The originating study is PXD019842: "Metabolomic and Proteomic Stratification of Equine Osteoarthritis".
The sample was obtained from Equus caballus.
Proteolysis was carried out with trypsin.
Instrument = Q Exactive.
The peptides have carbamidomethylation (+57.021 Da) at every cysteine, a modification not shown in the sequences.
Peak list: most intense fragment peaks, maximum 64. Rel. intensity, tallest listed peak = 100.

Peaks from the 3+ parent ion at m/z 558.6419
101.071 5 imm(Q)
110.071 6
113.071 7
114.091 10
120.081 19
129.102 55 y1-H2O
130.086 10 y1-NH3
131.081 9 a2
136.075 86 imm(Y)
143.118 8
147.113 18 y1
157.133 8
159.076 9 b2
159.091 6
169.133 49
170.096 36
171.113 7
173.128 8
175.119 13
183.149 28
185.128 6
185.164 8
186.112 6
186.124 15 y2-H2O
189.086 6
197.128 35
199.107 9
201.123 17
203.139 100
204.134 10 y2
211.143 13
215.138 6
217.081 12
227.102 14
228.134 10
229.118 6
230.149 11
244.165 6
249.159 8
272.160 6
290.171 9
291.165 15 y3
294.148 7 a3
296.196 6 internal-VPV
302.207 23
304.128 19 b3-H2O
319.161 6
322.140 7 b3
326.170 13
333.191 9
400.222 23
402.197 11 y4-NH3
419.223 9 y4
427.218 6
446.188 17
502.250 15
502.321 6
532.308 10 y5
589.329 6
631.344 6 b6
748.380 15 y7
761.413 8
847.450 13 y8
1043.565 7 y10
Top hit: GTYIPVPVVSELQSGK
Estimated confidence: high
Other possibilities: none found
Elemental formula: C76H124N18O24
Precursor error: +0.2 ppm
Matched intensity: 35%
Bond coverage: 10 of 15
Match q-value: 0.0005